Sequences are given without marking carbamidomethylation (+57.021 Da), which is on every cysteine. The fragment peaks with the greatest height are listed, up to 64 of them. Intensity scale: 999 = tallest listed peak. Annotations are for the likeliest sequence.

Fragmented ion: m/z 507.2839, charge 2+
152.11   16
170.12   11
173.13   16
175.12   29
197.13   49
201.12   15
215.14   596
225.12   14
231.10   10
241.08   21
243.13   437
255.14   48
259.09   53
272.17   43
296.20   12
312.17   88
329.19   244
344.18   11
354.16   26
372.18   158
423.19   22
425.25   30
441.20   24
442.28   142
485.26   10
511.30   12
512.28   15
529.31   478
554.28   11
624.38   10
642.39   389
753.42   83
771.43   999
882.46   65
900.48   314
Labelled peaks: 173.13: int(LS-CO), 175.12: y1, 201.12: int(LS), 215.14: a2, 225.12: b2-H2O, 231.10: int(EE-CO), 241.08: int(EE-H2O), 243.13: b2, 255.14: y2-NH3, 259.09: int(EE), 272.17: y2, 312.17: y3-NH3, 329.19: y3, 344.18: a3, 354.16: b3-H2O, 372.18: b3, 425.25: y4-NH3, 442.28: y4, 485.26: b4, 511.30: y5-H2O, 512.28: y5-NH3, 529.31: y5, 554.28: b5-H2O, 624.38: y6-H2O, 642.39: y6, 753.42: y7-H2O, 771.43: y7, 882.46: y8-H2O, 900.48: y8
Hits: {"LEELSLGPR": "99%"}
Mass error: -2.0 ppm
Bonds covered: 8 of 8
Protein's organism: Homo sapiens
Neutral mass: 1012.553 Da

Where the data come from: Organism of origin: Homo sapiens. Acquired with HCD fragmentation.